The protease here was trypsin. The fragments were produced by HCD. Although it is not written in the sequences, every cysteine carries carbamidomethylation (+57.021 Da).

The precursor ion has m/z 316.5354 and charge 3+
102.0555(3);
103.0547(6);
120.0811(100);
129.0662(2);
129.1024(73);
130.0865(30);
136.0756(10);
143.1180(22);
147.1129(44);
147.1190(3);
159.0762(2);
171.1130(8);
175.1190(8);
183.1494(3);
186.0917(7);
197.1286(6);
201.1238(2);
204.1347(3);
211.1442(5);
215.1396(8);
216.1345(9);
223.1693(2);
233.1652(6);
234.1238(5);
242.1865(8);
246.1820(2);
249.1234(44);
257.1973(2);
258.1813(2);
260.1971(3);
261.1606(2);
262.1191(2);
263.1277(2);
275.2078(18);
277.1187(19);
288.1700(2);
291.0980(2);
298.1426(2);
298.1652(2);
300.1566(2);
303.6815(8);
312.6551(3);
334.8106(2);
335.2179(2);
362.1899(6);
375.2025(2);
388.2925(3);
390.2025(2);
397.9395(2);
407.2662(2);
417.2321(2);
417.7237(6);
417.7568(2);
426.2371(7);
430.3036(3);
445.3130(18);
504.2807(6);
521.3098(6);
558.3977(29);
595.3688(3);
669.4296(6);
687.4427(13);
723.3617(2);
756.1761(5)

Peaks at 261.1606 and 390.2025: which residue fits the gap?
It works out to 129.0419, which fits glutamate (E) (residue mass 129.0426).

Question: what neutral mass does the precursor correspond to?
946.584 Da, from (m/z − 1.00728) × 3.

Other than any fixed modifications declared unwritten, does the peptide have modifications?
No modifications to list.

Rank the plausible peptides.
IFELGLKK (prob. 99%)

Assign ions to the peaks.
120.08 immonium F
129.10 y1-H2O
249.12 internal FE-CO
147.11 y1
130.09 y1-NH3
558.40 y5
143.12 internal LG-CO
277.12 internal FE
445.31 y4
275.21 y2
687.44 y6
242.19 internal LK
171.11 internal LG
233.17 a2
669.43 y6-H2O
388.29 y3
102.06 immonium E
257.20 y2-H2O
258.18 y2-NH3
300.16 internal ELG
261.16 b2
417.76 y7++
335.22 y6-H2O++
390.20 b3

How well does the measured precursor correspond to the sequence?
With a calculated m/z of 316.5357, the error comes to -0.8 ppm.

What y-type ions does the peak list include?
y1, y2, y3, y4, y5, y6 and y7.